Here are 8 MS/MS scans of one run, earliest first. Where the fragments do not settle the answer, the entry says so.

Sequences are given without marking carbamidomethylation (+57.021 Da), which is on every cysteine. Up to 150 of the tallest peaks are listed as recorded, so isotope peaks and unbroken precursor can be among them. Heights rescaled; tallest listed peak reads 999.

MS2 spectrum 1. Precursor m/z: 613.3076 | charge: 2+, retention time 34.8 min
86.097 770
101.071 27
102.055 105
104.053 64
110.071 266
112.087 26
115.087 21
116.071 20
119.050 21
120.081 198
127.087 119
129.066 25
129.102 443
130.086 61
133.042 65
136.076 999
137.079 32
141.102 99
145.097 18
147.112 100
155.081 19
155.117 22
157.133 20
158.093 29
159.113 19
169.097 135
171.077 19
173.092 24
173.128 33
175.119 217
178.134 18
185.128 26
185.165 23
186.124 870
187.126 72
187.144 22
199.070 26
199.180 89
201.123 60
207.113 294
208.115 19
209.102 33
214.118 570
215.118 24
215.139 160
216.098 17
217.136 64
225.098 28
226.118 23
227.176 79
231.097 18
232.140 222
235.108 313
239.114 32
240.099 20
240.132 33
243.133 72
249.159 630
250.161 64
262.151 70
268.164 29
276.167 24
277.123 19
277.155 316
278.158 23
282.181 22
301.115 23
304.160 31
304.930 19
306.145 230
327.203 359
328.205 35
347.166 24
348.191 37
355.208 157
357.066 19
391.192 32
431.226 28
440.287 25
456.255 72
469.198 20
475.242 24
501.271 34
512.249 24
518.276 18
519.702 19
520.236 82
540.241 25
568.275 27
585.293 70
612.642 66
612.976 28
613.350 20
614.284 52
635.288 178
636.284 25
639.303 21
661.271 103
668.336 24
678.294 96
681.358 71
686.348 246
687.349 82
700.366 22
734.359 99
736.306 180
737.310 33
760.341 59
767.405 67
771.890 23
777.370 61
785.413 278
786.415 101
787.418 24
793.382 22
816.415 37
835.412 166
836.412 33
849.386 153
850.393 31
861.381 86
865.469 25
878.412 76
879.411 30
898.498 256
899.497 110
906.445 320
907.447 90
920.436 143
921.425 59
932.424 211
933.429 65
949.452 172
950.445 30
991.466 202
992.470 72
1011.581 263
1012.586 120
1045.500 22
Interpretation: YLATVCK(carb)DGR
Confidence in the match: 90%
Modified residues: carbamylation on K7
Theoretical neutral mass: 1224.5921 Da
Precursor mass error: +7.0 ppm
Neutral mass: 1224.601 Da
Residues whose order the peaks leave open: Y1-L2, C6-K7
Interpreted peaks: 86.097 immonium L/I, 112.087 immonium R-NH3, 133.042 immonium C(cam), 136.076 immonium Y, 137.079 immonium Y 13C, 158.093 y1-NH3, 175.119 y1, 232.140 y2, 249.159 a2, 250.161 a2 13C, 277.155 b2, 278.158 b2 13C, 347.166 y3, 348.191 b3, 431.226 b4-H2O, 661.271 y5-NH3, 678.294 y5, 760.341 y6-NH3, 777.370 y6, 861.381 y7-NH3, 878.412 y7, 879.411 y7 13C, 932.424 y8-NH3, 933.429 y8-NH3 13C, 949.452 y8, 1045.500 y9-NH3

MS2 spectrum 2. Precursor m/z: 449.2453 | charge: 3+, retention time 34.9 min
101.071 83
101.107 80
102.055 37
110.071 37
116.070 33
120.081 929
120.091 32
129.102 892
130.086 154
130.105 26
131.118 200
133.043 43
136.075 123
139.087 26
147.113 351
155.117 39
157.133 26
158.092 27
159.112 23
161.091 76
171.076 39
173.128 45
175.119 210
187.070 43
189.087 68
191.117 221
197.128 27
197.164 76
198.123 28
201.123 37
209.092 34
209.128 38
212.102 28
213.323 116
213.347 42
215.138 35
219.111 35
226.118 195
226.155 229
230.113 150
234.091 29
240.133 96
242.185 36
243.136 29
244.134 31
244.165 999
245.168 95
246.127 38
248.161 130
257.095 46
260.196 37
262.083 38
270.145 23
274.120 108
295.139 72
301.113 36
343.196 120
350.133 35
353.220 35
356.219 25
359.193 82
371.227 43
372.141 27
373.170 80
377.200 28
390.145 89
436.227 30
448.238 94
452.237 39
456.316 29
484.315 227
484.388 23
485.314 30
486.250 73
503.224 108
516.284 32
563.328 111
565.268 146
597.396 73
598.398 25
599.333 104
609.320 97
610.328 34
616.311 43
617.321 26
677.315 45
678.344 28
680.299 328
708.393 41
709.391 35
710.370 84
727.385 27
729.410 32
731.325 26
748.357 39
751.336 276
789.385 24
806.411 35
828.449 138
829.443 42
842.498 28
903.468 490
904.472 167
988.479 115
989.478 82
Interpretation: ICTQLLEKDPK via the M+1 peak
Confidence in the match: 99%
Modified residues: only the fixed ones
Theoretical neutral mass: 1343.7119 Da
Neutral mass: 1344.714 Da (M+1 peak)
Residues whose order the peaks leave open: I1-C2, T3-Q4, L6-K8
Interpreted peaks: 101.071 immonium Q, 101.107 immonium K, 102.055 immonium E, 129.102 y1-H2O, 130.086 y1-NH3, 130.105 y1-H2O 13C, 133.043 immonium C(cam), 147.113 y1, 226.155 y2-H2O, 244.165 y2, 245.168 y2 13C, 246.127 a2, 274.120 b2, 359.193 y3, 503.224 b4, 616.311 b5, 842.498 y7

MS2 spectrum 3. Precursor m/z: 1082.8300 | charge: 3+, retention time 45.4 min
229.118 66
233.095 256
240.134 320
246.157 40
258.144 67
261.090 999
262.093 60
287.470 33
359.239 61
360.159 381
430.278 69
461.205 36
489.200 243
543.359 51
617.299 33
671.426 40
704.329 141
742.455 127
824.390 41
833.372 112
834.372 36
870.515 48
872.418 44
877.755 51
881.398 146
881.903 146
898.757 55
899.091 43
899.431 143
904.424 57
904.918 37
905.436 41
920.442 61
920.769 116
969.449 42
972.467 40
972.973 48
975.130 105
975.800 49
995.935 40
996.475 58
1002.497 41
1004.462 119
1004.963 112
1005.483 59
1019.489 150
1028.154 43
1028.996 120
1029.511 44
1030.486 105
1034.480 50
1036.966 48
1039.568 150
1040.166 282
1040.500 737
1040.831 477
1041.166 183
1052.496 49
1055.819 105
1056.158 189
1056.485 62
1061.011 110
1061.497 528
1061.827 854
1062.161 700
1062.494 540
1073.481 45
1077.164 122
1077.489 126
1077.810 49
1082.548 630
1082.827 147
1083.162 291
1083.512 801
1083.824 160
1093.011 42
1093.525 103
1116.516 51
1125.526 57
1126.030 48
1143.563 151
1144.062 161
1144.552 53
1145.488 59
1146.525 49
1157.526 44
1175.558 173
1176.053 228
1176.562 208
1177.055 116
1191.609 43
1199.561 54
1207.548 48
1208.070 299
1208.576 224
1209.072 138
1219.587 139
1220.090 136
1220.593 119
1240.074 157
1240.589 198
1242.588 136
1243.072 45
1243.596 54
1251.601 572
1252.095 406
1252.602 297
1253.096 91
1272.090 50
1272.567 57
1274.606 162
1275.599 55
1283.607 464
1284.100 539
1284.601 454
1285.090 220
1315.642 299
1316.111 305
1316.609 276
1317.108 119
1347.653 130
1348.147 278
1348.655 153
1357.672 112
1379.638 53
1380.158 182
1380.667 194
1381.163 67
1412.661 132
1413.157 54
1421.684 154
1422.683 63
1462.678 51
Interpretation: MEVEKSETQLAERDDMM(diox)SSM(ox)QAQLALAR
Confidence in the match: 50%
Lower-ranked matches: MEVEKSETQLAERDDM(diox)MSSM(ox)QAQLALAR (35%)
Localization is not certain.
Neutral mass: 3245.468 Da
Interpreted peaks (best match): 233.095 a2, 246.157 y2, 261.090 b2, 262.093 b2 13C, 359.239 y3, 360.159 b3, 430.278 y4, 461.205 a4, 489.200 b4, 543.359 y5, 617.299 b5, 671.426 y6, 704.329 b6, 742.455 y7, 833.372 b7, 834.372 b7 13C, 870.515 y8, 881.398 b15++, 881.903 b15++ 13C, 1061.011 y19-CH4SO++, 1061.497 precursor-CH4SO+++, 1061.827 precursor-CH4SO+++ 13C, 1062.161 precursor-CH4SO+++ 13C2, 1062.494 precursor-CH4SO+++ 13C3, 1077.164 precursor-NH3+++, 1077.489 precursor-NH3+++ 13C, 1082.827 precursor+++, 1083.162 precursor+++ 13C, 1093.011 y19++, 1175.558 b10, 1176.562 b10 13C, 1191.609 y11, 1207.548 y21++, 1240.074 y22-CH4SO++, 1272.090 y22++, 1379.638 y24++, 1421.684 y13-CH4SO, 1422.683 y13-CH4SO 13C

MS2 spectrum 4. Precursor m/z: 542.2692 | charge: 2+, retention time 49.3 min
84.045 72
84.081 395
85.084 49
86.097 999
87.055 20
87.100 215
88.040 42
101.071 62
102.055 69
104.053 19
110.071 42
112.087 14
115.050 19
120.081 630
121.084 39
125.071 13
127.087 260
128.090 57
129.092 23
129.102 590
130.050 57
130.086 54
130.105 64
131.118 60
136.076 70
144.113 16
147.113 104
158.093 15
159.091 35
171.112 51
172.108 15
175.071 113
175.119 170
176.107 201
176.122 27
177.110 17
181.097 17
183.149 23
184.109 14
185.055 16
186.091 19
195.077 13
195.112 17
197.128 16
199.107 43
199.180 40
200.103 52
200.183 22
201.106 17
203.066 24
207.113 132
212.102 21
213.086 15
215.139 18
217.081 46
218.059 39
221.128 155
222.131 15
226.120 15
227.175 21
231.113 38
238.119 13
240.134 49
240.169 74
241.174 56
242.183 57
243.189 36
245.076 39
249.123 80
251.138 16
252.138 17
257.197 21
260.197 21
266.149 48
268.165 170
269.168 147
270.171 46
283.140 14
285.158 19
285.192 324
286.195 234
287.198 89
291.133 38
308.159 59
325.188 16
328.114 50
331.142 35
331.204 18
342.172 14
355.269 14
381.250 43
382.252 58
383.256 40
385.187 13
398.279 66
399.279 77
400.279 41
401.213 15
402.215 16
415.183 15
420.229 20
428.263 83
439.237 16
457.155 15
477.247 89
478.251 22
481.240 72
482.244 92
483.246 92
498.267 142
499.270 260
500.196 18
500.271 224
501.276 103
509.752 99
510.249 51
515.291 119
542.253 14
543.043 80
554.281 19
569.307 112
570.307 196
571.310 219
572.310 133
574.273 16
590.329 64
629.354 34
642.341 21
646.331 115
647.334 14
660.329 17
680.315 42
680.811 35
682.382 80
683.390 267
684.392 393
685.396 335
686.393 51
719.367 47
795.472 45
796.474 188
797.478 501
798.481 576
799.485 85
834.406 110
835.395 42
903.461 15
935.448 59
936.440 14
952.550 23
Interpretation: FTDELGCIK via the M+1 peak
Confidence in the match: 90%
Modified residues: only the fixed ones
Theoretical neutral mass: 1081.5114 Da
Neutral mass: 1082.524 Da (M+1 peak)
Residues whose order the peaks leave open: none
Interpreted peaks: 84.045 immonium E-H2O, 84.081 immonium K-NH3, 85.084 immonium K-NH3 13C, 86.097 immonium L/I, 87.100 immonium L/I 13C, 88.040 immonium D, 102.055 immonium E, 120.081 immonium F, 121.084 immonium F 13C, 129.102 y1-H2O, 130.086 y1-NH3, 130.105 y1-H2O 13C, 147.113 y1, 221.128 a2, 222.131 a2 13C, 231.113 b2-H2O, 249.123 b2, 260.197 y2, 331.142 internal-LGC, 402.215 y3-H2O, 415.183 internal-DELG, 420.229 y3, 477.247 y4, 478.251 y4 13C, 590.329 y5, 719.367 y6, 834.406 y7, 935.448 y8

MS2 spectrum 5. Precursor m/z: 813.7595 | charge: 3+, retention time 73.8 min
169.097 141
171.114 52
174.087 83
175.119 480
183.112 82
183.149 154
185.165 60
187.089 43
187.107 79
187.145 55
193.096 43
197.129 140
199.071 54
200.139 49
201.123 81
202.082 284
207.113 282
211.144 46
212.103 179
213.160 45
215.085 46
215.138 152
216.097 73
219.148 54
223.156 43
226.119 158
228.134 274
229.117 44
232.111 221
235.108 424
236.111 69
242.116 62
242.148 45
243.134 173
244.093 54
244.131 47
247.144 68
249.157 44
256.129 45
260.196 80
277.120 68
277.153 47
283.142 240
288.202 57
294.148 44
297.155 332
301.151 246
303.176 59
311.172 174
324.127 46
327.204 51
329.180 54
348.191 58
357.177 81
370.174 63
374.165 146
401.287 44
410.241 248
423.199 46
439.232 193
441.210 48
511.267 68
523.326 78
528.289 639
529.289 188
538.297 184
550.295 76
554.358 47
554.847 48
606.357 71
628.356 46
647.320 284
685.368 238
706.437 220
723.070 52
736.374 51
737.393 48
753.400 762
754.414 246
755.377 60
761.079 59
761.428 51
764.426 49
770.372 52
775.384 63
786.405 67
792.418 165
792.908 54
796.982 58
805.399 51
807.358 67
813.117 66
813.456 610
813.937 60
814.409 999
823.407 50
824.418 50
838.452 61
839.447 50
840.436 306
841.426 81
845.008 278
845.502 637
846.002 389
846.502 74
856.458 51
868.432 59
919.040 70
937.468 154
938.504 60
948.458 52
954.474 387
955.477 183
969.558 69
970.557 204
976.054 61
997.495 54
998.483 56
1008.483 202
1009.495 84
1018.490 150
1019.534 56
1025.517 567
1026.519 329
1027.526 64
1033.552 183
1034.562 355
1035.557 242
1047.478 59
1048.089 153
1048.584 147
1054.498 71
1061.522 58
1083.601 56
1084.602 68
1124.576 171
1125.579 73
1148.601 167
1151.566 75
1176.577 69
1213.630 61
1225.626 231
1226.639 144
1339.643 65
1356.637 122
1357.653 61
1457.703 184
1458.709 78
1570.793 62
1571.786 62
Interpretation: NSVSAPAQLLTMTVANSPQPQQR via the M+1 peak
Confidence in the match: 99%
Modified residues: none
Theoretical neutral mass: 2437.2384 Da
Neutral mass: 2438.257 Da (M+1 peak)
Residues whose order the peaks leave open: N1-S2, S4-Q8, T11-M12, P18-Q19, P20-Q21
Interpreted peaks: 174.087 a2, 175.119 y1, 202.082 b2, 256.129 internal-SAP, 283.142 b3-H2O, 297.155 internal-PAQ, 301.151 b3, 303.176 y2, 370.174 b4-H2O, 410.241 internal-PAQL, 441.210 b5-H2O, 511.267 y4-NH3, 523.326 internal-PAQLL, 528.289 y4, 529.289 y4 13C, 736.374 y6-NH3, 753.400 y6, 755.377 b8, 823.407 y7-NH3, 824.418 y7-NH3 13C, 840.436 y7, 937.468 y8-NH3, 954.474 y8, 955.477 y8 13C, 1008.483 y9-NH3, 1009.495 y9-NH3 13C, 1025.517 y9, 1026.519 y9 13C, 1027.526 y9 13C2, 1124.576 y10, 1125.579 y10 13C, 1213.630 b12, 1225.626 y11, 1226.639 y11 13C, 1339.643 y12-NH3, 1457.703 y13, 1458.709 y13 13C, 1570.793 y14, 1571.786 y14 13C

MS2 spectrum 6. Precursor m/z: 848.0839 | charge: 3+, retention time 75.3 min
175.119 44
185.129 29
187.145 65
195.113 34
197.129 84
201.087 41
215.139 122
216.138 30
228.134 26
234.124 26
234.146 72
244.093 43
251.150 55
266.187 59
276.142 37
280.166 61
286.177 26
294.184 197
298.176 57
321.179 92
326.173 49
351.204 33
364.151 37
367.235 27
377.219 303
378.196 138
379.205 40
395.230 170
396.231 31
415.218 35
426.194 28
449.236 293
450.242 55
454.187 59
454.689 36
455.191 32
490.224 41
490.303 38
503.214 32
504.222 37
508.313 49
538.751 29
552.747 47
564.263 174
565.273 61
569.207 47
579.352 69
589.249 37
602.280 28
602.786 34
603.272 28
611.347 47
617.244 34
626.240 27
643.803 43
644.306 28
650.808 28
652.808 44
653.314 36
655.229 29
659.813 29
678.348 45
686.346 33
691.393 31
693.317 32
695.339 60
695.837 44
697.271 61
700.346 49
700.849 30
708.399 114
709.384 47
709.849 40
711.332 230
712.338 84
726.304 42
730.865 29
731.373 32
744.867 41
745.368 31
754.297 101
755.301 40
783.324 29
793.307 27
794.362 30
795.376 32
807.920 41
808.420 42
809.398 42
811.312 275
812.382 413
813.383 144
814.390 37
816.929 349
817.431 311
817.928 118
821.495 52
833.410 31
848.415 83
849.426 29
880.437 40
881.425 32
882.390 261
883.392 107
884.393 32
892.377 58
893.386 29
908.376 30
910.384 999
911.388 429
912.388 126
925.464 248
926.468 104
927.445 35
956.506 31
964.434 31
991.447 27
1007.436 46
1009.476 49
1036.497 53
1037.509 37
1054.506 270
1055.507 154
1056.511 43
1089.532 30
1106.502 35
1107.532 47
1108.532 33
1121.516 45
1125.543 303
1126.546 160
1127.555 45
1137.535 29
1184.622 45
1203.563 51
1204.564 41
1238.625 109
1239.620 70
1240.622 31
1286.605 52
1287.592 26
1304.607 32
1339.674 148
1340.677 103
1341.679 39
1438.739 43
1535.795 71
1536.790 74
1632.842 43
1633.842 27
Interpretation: GVHCN(deam)GAGGVPPVTLAEITFDAGSSK
Confidence in the match: 98%
Modified residues: deamidation on N5
Theoretical neutral mass: 2541.2170 Da
Precursor mass error: +5.1 ppm
Neutral mass: 2541.230 Da
Residues whose order the peaks leave open: G1-C4, N5-G6, S25-K26
Interpreted peaks: 185.129 internal-LA, 187.145 internal-TL-CO, 195.113 internal-PP, 197.129 internal-VP, 201.087 internal-AE, 215.139 internal-TL, 234.146 y2, 244.093 internal-N(deam)GA, 276.142 b3-H2O, 280.166 internal-PVT-H2O, 286.177 internal-TLA, 294.184 internal-VPP, 298.176 internal-PVT, 321.179 y3, 351.204 internal-GVPP, 364.151 internal-TFD, 378.196 y4, 395.230 internal-PPVT, 396.231 internal-PPVT 13C, 415.218 internal-TLAE, 426.194 a4, 449.236 y5, 450.242 y5 13C, 454.187 b4, 455.191 b4 13C, 504.222 b11++, 508.313 internal-PPVTL, 552.747 b12++, 564.263 y6, 579.352 internal-PPVTLA, 602.280 b13++, 602.786 b13++ 13C, 626.240 b6, 643.803 b14-H2O++, 644.306 b14-H2O++ 13C, 652.808 b14++, 653.314 b14++ 13C, 693.317 y7-H2O, 697.271 b7, 700.346 b15-H2O++, 700.849 b15-H2O++ 13C, 711.332 y7, 712.338 y7 13C, 726.304 a8, 744.867 b16++, 745.368 b16++ 13C, 754.297 b8, 755.301 b8 13C, 783.324 a9, 793.307 b9-H2O, 794.362 y8-H2O, 807.920 y16-H2O++, 808.420 y16-H2O++ 13C, 809.398 b17++, 811.312 b9, 812.382 y8, 813.383 y8 13C, 814.390 y8 13C2, 816.929 y16++, 817.431 y16++ 13C, 817.928 y16++ 13C2, 882.390 a10, 883.392 a10 13C, 884.393 a10 13C2, 892.377 b10-H2O, 893.386 b10-H2O 13C, 910.384 b10, 911.388 b10 13C, 912.388 b10 13C2, 925.464 y9, 926.468 y9 13C, 1007.436 b11, 1036.497 y10-H2O, 1037.509 y10-H2O 13C, 1054.506 y10, 1055.507 y10 13C, 1056.511 y10 13C2, 1107.532 y11-H2O, 1108.532 y11-H2O 13C, 1125.543 y11, 1126.546 y11 13C, 1127.555 y11 13C2, 1203.563 b13, 1204.564 b13 13C, 1238.625 y12, 1239.620 y12 13C, 1240.622 y12 13C2, 1286.605 b14-H2O, 1287.592 b14-NH3, 1304.607 b14, 1339.674 y13, 1340.677 y13 13C, 1341.679 y13 13C2, 1438.739 y14, 1535.795 y15, 1536.790 y15 13C, 1632.842 y16, 1633.842 y16 13C

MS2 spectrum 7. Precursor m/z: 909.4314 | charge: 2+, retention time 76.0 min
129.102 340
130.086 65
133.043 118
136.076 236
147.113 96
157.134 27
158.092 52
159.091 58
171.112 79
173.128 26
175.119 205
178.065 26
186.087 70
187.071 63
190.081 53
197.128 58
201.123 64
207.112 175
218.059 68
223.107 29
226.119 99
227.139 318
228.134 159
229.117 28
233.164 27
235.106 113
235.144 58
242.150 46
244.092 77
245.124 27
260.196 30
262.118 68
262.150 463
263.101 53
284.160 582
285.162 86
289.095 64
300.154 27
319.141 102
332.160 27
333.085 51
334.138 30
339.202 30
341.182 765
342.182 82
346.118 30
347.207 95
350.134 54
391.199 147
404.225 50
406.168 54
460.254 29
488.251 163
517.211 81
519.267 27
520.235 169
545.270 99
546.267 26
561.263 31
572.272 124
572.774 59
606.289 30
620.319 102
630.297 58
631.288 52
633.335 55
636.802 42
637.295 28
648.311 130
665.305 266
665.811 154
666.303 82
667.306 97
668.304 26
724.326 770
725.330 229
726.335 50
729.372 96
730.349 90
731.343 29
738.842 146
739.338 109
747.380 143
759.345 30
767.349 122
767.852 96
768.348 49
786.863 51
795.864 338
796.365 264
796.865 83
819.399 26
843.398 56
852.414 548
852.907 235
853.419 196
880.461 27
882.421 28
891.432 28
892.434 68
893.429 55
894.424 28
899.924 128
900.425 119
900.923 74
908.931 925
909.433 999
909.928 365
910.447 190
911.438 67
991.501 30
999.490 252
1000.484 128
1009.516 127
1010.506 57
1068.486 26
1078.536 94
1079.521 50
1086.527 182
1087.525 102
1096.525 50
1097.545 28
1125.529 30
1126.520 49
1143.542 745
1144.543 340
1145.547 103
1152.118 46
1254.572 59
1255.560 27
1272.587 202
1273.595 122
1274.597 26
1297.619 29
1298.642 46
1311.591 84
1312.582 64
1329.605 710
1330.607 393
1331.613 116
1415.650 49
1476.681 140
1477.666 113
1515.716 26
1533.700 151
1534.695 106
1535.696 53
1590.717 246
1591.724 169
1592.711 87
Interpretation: (carb)-ALGGFGEGSFKGFEESR
Confidence in the match: 85%
Modified residues: carbamylation on the N-terminus
Theoretical neutral mass: 1816.8380 Da
Precursor mass error: +5.6 ppm
Neutral mass: 1816.848 Da
Residues whose order the peaks leave open: A1-L2
Interpreted peaks: 158.092 y1-NH3, 171.112 internal-LG, 175.119 y1, 187.071 internal-GE, 207.112 internal-SF-CO, 228.134 b2, 235.106 internal-SF, 244.092 internal-GEG, 245.124 y2-NH3, 262.118 internal-GGF, 262.150 y2, 319.141 internal-GGFG, 334.138 internal-FGE, 391.199 y3, 520.235 y4, 546.267 b6, 572.272 y10++, 572.774 y10++ 13C, 636.802 y11++, 665.305 y12++, 665.811 y12++ 13C, 667.306 y5, 668.304 y5 13C, 724.326 y6, 725.330 y6 13C, 726.335 y6 13C2, 738.842 y13++, 739.338 y13++ 13C, 767.349 y14++, 767.852 y14++ 13C, 768.348 y14++ 13C2, 786.863 y15-H2O++, 795.864 y15++, 796.365 y15++ 13C, 796.865 y15++ 13C2, 843.398 y16-H2O++, 852.414 y7, 853.419 y7 13C, 909.433 precursor++, 909.928 precursor++ 13C, 999.490 y8, 1086.527 y9, 1087.525 y9 13C, 1125.529 y10-H2O, 1126.520 y10-NH3, 1143.542 y10, 1144.543 y10 13C, 1145.547 y10 13C2, 1254.572 y11-H2O, 1255.560 y11-NH3, 1272.587 y11, 1273.595 y11 13C, 1274.597 y11 13C2, 1311.591 y12-H2O, 1329.605 y12, 1330.607 y12 13C, 1331.613 y12 13C2, 1476.681 y13, 1533.700 y14, 1534.695 y14 13C, 1535.696 y14 13C2, 1590.717 y15, 1591.724 y15 13C

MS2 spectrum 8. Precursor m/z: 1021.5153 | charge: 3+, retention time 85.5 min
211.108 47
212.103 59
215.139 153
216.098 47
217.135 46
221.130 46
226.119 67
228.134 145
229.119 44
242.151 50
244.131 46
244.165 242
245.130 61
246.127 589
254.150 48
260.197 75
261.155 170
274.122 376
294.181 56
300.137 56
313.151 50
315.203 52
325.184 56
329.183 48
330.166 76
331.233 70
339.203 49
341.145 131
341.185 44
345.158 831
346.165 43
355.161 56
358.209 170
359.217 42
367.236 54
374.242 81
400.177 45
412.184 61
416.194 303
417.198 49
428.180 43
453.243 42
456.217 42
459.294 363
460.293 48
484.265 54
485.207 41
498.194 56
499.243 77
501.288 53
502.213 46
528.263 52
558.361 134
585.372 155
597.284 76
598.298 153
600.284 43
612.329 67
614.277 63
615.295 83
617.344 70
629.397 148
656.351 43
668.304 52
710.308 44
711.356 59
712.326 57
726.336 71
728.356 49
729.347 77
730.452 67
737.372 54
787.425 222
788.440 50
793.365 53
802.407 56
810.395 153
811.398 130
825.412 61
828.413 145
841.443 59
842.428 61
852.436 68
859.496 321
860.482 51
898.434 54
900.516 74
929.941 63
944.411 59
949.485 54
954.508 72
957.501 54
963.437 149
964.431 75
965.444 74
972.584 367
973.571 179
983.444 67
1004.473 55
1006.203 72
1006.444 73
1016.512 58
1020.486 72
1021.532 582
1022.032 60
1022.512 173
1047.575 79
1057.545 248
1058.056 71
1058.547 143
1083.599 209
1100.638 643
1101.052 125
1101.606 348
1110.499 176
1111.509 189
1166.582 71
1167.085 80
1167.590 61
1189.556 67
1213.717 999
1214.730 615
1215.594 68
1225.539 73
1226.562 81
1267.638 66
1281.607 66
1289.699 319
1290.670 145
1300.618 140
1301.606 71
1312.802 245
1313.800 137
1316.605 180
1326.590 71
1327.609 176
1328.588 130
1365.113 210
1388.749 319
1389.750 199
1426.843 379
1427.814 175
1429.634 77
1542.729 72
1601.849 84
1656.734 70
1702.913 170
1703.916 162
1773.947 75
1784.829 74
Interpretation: CLAALTVMSPNEATNVVNQFISDVKNPK via the M+2 peak
Confidence in the match: 90%
Modified residues: only the fixed ones
Theoretical neutral mass: 3059.5420 Da
Neutral mass: 3061.524 Da (M+2 peak)
Residues whose order the peaks leave open: C1-L2, L5-V7, P10-E12, N15-V16, N18-Q19, S22-D23, V24-K25, P27-K28
Interpreted peaks: 244.165 y2, 246.127 a2, 274.122 b2, 341.145 internal-PNE, 341.185 y3-NH3, 345.158 b3, 346.165 b3 13C, 358.209 y3, 412.184 internal-PNEA, 416.194 b4, 417.198 b4 13C, 428.180 internal-SPNE, 585.372 y5, 787.425 y7, 842.428 b8-H2O, 900.516 y8, 1047.575 y9, 1057.545 y19++, 1058.056 y19++ 13C, 1101.052 y20++, 1166.582 y21++, 1167.085 y21++ 13C, 1167.590 y21++ 13C2, 1289.699 y11, 1388.749 y12, 1389.750 y12 13C, 1601.849 y14, 1702.913 y15, 1703.916 y15 13C, 1773.947 y16

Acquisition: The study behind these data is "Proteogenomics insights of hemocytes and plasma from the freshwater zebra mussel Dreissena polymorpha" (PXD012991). Taxonomy: Dreissena polymorpha. The protein sample was treated with trypsin for digestion. MS/MS acquired on Q Exactive.